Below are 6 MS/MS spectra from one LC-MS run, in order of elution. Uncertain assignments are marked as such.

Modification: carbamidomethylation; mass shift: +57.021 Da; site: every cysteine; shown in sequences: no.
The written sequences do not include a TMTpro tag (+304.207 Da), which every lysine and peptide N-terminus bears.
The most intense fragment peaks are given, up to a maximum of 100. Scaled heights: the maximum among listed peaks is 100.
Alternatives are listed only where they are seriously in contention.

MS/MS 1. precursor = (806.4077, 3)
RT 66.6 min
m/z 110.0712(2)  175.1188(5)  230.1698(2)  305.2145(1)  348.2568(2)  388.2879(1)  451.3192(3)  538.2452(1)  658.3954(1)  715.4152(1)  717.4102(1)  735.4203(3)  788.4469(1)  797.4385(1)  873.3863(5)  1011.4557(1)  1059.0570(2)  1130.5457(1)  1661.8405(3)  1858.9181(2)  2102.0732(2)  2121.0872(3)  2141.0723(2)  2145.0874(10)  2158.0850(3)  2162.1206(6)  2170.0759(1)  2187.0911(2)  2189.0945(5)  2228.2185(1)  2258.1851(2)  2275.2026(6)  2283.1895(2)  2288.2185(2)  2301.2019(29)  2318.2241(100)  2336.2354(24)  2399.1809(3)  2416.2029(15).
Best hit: RQS[Phospho]FTSLALRPQSPCER - favoured, 75%; RQSFTS[Phospho]LALRPQSPCER - outside chance, 5%; other - outside chance, 20%
The fragments leave the site open.
Assignments (best match): 175.1188 -> y1, 305.2145 -> intact tag, 658.3954 -> b3-H3PO4, 873.3863 -> y7, 1661.8405 -> y14, 1858.9181 -> y16-H3PO4, 2145.0874 -> b16-H3PO4

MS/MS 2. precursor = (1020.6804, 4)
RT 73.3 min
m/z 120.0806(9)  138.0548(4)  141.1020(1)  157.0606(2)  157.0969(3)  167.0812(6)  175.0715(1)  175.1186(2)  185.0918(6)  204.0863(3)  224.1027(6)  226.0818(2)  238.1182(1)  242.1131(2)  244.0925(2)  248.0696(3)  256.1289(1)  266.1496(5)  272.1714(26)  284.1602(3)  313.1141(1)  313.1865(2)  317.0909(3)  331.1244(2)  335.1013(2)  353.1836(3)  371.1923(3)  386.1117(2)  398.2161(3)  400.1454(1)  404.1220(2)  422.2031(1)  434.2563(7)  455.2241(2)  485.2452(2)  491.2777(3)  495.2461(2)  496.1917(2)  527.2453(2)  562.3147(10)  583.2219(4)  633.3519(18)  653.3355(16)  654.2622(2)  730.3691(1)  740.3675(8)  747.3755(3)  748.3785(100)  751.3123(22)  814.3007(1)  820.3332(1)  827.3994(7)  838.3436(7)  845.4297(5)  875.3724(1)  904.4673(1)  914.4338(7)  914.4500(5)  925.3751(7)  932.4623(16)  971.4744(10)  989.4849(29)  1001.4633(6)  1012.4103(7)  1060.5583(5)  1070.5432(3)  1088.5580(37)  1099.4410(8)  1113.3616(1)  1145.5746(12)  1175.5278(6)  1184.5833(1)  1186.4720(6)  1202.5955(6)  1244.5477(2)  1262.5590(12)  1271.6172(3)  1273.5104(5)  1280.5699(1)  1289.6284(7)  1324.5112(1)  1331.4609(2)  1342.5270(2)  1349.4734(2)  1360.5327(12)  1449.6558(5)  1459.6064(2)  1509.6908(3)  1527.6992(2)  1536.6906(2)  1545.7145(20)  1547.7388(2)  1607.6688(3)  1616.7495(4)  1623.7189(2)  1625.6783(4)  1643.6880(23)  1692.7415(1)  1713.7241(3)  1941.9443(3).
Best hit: EGAADPSGVGGSCSSSSSCSSFAPSVSSSSSSSPASGS[Phospho]PR - secure, 98%
Precursor error: -1.0 ppm
Taxon: Rattus norvegicus
Assignments: 120.0806 -> F immonium, 157.0606 -> SS-H2O internal, 157.0969 -> GV internal, 167.0812 -> PS-H2O internal, 175.0715 -> SS internal, 175.1186 -> y1, 185.0918 -> PS internal, 224.1027 -> PSG-H2O internal, 238.1182 -> APS-H2O internal, 242.1131 -> PSG internal, 248.0696 -> SC internal, 256.1289 -> APS internal, 266.1496 -> PSV-H2O internal, 272.1714 -> y2, 284.1602 -> PSV internal, 317.0909 -> SCS-H2O internal, 335.1013 -> SCS internal, 371.1923 -> PSVS internal, 398.2161 -> y4-H3PO4, 434.2563 -> b1, 455.2241 -> PSGVGG internal, 485.2452 -> y5-H3PO4, 491.2777 -> b2, 496.1917 -> y4, 562.3147 -> b3, 583.2219 -> y5, 633.3519 -> b4, 653.3355 -> y7-H3PO4, 654.2622 -> y6, 730.3691 -> b5-H2O, 740.3675 -> y8-H3PO4, 748.3785 -> b5, 751.3123 -> y7, 820.3332 -> y8-H2O, 827.3994 -> y9-H3PO4, 838.3436 -> y8, 845.4297 -> b6, 904.4673 -> a7, 914.4338 -> y10-H3PO4, 914.4500 -> b7-H2O, 925.3751 -> y9, 932.4623 -> b7, 971.4744 -> b8-H2O, 989.4849 -> b8, 1001.4633 -> y11-H3PO4, 1012.4103 -> y10, 1060.5583 -> a9, 1070.5432 -> b9-H2O, 1088.5580 -> b9, 1099.4410 -> y11, 1145.5746 -> b10, 1175.5278 -> y13-H3PO4, 1184.5833 -> b11-H2O, 1186.4720 -> y12, 1202.5955 -> b11, 1262.5590 -> y14-H3PO4, 1271.6172 -> b12-H2O, 1273.5104 -> y13, 1289.6284 -> b12, 1342.5270 -> y14-H2O, 1360.5327 -> y14, 1449.6558 -> b13, 1459.6064 -> y15, 1536.6906 -> b14, 1545.7145 -> y17-H3PO4, 1616.7495 -> y18-H3PO4, 1623.7189 -> b15, 1625.6783 -> y17-H2O, 1643.6880 -> y17, 1692.7415 -> b16-H2O

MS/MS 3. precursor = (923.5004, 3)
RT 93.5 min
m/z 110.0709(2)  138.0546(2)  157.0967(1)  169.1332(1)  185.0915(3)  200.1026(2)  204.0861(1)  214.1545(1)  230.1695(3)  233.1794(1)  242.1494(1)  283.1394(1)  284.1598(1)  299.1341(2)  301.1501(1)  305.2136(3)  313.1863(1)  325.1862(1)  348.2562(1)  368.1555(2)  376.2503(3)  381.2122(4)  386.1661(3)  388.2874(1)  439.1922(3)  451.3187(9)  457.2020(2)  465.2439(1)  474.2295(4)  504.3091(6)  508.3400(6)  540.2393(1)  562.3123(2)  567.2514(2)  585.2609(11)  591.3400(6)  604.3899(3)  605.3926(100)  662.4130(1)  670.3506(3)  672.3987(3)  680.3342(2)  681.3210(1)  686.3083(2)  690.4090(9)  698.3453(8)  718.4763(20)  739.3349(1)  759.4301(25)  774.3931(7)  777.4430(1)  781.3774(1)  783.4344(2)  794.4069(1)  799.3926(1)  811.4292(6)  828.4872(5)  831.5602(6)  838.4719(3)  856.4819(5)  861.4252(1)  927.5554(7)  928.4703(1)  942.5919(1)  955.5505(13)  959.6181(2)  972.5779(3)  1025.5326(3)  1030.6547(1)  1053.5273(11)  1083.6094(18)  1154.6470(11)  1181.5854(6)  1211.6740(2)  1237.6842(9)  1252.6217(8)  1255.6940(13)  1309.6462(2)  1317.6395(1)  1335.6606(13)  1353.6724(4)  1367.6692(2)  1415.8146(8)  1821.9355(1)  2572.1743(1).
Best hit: AQSVS[Phospho]PVQATPSGGSAQLLPGK - secure, 99%
Precursor error: +1.0 ppm
Assignments: 157.0967 -> PS-CO internal, 185.0915 -> PS internal, 200.1026 -> QA internal, 214.1545 -> QL-CO internal, 242.1494 -> QL internal, 283.1394 -> QAT-H2O internal, 299.1341 -> PSGG internal, 301.1501 -> QAT internal, 305.2136 -> intact tag, 313.1863 -> AQL internal, 325.1862 -> PVQ internal, 348.2562 -> a1, 376.2503 -> b1, 386.1661 -> PSGGS internal, 451.3187 -> y1, 457.2020 -> PSGGSA internal, 504.3091 -> b2, 508.3400 -> y2, 591.3400 -> b3, 605.3926 -> y3, 662.4130 -> a4, 672.3987 -> b4-H2O, 690.4090 -> b4, 718.4763 -> y4, 759.4301 -> b5-H3PO4, 831.5602 -> y5, 856.4819 -> b6-H3PO4, 942.5919 -> y6-NH3, 955.5505 -> b7-H3PO4, 959.6181 -> y6, 1025.5326 -> a7, 1030.6547 -> y7, 1053.5273 -> b7, 1083.6094 -> b8-H3PO4, 1154.6470 -> b9-H3PO4, 1181.5854 -> b8, 1252.6217 -> b9, 1255.6940 -> b10-H3PO4, 1335.6606 -> b10-H2O, 1353.6724 -> b10, 1415.8146 -> y12

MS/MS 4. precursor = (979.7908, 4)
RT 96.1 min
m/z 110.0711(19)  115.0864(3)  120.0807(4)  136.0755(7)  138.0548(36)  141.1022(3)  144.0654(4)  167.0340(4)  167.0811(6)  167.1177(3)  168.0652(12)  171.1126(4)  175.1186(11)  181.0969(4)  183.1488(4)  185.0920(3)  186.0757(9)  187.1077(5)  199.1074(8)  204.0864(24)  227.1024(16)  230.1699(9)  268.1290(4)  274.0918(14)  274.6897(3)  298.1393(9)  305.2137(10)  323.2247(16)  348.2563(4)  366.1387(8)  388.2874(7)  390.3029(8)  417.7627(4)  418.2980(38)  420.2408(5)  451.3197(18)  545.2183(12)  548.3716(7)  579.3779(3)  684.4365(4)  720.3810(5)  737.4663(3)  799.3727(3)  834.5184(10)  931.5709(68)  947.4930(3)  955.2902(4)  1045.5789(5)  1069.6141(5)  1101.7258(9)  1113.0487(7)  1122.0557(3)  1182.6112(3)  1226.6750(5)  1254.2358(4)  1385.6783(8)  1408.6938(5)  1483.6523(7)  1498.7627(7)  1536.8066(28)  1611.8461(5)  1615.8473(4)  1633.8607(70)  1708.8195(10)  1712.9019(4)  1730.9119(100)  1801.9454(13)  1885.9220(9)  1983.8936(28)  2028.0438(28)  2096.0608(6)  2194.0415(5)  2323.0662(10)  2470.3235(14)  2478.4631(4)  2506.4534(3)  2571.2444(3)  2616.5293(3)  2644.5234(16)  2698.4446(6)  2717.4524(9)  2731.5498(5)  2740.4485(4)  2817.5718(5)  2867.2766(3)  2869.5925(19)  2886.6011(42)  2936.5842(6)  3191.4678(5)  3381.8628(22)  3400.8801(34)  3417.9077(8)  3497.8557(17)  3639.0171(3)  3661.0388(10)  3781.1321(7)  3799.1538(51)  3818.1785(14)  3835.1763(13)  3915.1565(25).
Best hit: LPPGKPGVGDVSRPFSPPIHSSS[Phospho]PPPIAPLAR - favoured, 65%; LPPGKPGVGDVSRPFSPPIHSS[Phospho]SPPPIAPLAR - outside chance, 15%; LPPGKPGVGDVSRPFSPPIHS[Phospho]SSPPPIAPLAR - outside chance, 5%
The fragments leave the site open.
Assignments (best match): 110.0711 -> H immonium, 120.0807 -> F immonium, 175.1186 -> y1, 305.2137 -> intact tag, 390.3029 -> a1, 417.7627 -> y8 2+, 418.2980 -> b1, 684.4365 -> PPGK internal, 737.4663 -> y7, 834.5184 -> y8, 931.5709 -> y9, 955.2902 -> parent-H3PO4 4+, 1101.7258 -> b5, 1254.2358 -> b19 2+, 1615.8473 -> y28-NH3 2+, 2616.5293 -> a20, 2644.5234 -> b20, 2717.4524 -> y27-H3PO4, 2731.5498 -> b21, 3400.8801 -> y31-H3PO4

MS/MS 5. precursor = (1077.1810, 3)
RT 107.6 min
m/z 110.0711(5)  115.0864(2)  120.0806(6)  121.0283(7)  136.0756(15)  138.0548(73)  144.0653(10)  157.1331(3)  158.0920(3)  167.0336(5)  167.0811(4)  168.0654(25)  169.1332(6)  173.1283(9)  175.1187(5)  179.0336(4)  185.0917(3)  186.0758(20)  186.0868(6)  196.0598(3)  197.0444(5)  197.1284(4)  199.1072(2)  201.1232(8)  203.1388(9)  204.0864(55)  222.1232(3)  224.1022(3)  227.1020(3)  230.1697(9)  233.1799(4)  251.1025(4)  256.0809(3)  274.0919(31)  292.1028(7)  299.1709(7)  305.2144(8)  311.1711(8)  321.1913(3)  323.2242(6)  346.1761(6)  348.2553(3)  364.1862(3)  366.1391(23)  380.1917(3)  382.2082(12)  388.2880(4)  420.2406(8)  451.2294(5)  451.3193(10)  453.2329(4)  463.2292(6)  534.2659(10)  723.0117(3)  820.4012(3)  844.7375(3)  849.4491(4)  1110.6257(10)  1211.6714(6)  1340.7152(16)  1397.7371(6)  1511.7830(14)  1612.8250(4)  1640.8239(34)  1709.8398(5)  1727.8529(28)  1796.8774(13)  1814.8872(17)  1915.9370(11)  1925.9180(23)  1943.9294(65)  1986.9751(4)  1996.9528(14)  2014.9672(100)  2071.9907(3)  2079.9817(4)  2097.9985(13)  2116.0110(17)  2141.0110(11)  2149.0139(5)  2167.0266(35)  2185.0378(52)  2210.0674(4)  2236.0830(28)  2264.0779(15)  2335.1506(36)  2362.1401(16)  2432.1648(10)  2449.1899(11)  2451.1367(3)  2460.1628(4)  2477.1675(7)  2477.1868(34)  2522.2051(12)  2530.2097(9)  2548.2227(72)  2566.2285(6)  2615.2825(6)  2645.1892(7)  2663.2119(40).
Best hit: DKEETEGNESSEATS[Phospho]PVNAIYSLA - probable, 95%
Precursor error: +0.1 ppm
Taxon: Rattus norvegicus
Assignments: 136.0756 -> Y immonium, 203.1388 -> y2, 299.1709 -> NAI internal, 305.2144 -> intact tag, 311.1711 -> PVN internal, 346.1761 -> IYS-H2O internal, 364.1862 -> IYS internal, 382.2082 -> PVNA internal, 420.2406 -> b1, 453.2329 -> y4, 1110.6257 -> b4, 1211.6714 -> b5, 1340.7152 -> b6, 1397.7371 -> b7, 1511.7830 -> b8, 1612.8250 -> a9, 1640.8239 -> b9, 1709.8398 -> b10-H2O, 1727.8529 -> b10, 1796.8774 -> b11-H2O, 1814.8872 -> b11, 1915.9370 -> a12, 1925.9180 -> b12-H2O, 1943.9294 -> b12, 1986.9751 -> a13, 1996.9528 -> b13-H2O, 2014.9672 -> b13, 2097.9985 -> b14-H2O, 2116.0110 -> b14, 2185.0378 -> b15-H3PO4, 2566.2285 -> b19-H3PO4

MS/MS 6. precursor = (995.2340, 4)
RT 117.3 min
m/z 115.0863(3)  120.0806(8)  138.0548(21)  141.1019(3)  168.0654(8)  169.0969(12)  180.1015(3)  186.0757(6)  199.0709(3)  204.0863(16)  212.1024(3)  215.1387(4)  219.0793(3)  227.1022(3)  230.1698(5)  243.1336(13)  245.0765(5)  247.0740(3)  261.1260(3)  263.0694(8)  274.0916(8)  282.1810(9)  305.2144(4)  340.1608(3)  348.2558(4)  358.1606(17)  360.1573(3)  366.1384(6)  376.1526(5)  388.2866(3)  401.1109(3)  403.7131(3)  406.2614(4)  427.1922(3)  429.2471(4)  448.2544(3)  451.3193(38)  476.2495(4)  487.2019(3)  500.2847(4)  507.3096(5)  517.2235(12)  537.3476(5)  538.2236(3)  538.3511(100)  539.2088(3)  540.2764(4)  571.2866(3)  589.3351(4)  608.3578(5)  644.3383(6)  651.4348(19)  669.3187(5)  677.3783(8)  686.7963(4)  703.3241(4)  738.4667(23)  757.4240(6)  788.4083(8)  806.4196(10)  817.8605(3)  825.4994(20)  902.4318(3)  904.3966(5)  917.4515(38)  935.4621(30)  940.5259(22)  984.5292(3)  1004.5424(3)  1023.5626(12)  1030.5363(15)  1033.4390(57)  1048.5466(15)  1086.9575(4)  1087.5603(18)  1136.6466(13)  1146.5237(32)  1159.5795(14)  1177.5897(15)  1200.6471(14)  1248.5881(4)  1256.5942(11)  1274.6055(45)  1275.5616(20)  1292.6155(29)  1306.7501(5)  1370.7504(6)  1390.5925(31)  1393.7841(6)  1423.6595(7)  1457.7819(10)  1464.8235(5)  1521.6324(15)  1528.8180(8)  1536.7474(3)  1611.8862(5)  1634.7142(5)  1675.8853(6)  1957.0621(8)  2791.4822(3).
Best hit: TTTS[Phospho]EELEDMLESGNPAIFASGIIM[Oxidation]DSSISK - probable, 95%
Precursor error: -0.1 ppm
Taxon: Rattus norvegicus
Assignments: 120.0806 -> F immonium, 141.1019 -> PA-CO internal, 169.0969 -> PA internal, 212.1024 -> NP internal, 215.1387 -> EL-CO internal, 219.0793 -> DM-CO internal, 243.1336 -> EL internal, 245.0765 -> ED internal, 247.0740 -> DM internal, 261.1260 -> IM[Oxidation] internal, 263.0694 -> M[Oxidation]D internal, 282.1810 -> PAI internal, 305.2144 -> intact tag, 340.1608 -> GNPA internal, 358.1606 -> LED internal, 360.1573 -> DML internal, 376.1526 -> IM[Oxidation]D internal, 406.2614 -> b1, 429.2471 -> PAIF internal, 451.3193 -> y1, 487.2019 -> ELED internal, 500.2847 -> PAIFA internal, 507.3096 -> b2, 538.3511 -> y2, 608.3578 -> b3, 651.4348 -> y3, 677.3783 -> b4-H3PO4, 738.4667 -> y4, 806.4196 -> b5-H3PO4, 825.4994 -> y5, 904.3966 -> b5, 935.4621 -> b6-H3PO4, 940.5259 -> y6, 1023.5626 -> y7-CH4SO, 1033.4390 -> b6, 1048.5466 -> b7-H3PO4, 1087.5603 -> y7, 1136.6466 -> y8-CH4SO, 1146.5237 -> b7, 1177.5897 -> b8-H3PO4, 1200.6471 -> y8, 1275.5616 -> b8, 1292.6155 -> b9-H3PO4, 1306.7501 -> y10-CH4SO, 1370.7504 -> y10, 1390.5925 -> b9, 1393.7841 -> y11-CH4SO, 1423.6595 -> b10-H3PO4, 1457.7819 -> y11, 1464.8235 -> y12-CH4SO, 1521.6324 -> b10, 1528.8180 -> y12, 1536.7474 -> b11-H3PO4, 1611.8862 -> y13-CH4SO, 1634.7142 -> b11, 1675.8853 -> y13, 1957.0621 -> y16

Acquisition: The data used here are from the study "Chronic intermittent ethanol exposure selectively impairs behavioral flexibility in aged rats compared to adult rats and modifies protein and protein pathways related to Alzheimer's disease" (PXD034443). Source species: Rattus norvegicus. The sample: material: hippocampus; time: aged (70 weeks old at start); extract: phosphopeptide enrichment; tmt mix: ethanol gavage and water gavage rats; fraction: 4. Digestion enzyme: trypsin. Run on Q Exactive HF.